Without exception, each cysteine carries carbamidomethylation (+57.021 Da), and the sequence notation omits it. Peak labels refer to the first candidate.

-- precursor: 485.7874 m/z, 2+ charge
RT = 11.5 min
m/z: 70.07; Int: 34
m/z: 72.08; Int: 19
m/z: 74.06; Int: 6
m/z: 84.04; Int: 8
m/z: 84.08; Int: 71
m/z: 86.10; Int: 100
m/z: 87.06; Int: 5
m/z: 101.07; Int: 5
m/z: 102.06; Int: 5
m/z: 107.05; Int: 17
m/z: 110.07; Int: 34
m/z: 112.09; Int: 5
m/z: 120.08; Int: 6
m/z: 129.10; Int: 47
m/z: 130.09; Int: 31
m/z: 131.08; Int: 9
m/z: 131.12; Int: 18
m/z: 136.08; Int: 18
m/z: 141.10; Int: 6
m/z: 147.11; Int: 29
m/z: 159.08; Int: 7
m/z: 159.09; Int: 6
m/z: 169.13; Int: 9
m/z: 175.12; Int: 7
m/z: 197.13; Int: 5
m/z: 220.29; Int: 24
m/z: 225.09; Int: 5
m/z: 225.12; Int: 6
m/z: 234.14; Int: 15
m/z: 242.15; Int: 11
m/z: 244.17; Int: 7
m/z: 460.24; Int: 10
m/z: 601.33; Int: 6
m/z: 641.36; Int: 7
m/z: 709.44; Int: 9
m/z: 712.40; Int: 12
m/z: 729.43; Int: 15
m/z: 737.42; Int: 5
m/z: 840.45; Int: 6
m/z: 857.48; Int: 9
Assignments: 147.11 y1 +K; 460.24 y4 +SPE; 729.43 y6 +RI; 857.48 y7 +Q; 242.15 b2 +LQ; 129.10 y1-H2O; 130.09 y1-NH3; 712.40 y6-NH3; 840.45 y7-NH3; 225.12 b2-NH3; 70.07 imm(P); 84.04 imm(E-H2O); 84.08 imm(K-NH3); 86.10 imm(L/I); 101.07 imm(Q); 102.06 imm(E); 112.09 imm(R-NH3)
Interpretation: LQRISPEK
ID confidence: 0.98
Modified residues: none | Calculated mass: 969.5607 Da | Error: -0.5 ppm | Matched intensity: 62% | Bond coverage: 4 of 7 | Protein: Protein ZIP2 (ZIP2, P53061) | Residues: 221-228 | Protein's organism: Saccharomyces cerevisiae | Precursor neutral mass: 969.560 Da | Order taken from the database: R3-I4, S5-E7

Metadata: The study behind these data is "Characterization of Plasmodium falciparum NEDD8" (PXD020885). Taxonomy: Saccharomyces cerevisiae. Recorded for this sample: strain: BY4741; material: anti-HA immunoprecipitate of cell lysate; genotype: rub1 deletion expressing HA-tagged P. falciparum NEDD8; treatment: anti-HA immunoprecipitation; medium: YPD; extract: in-gel tryptic digest. The sample was digested using trypsin. The fragmentation method was HCD, and the measurements were made on Q Exactive HF.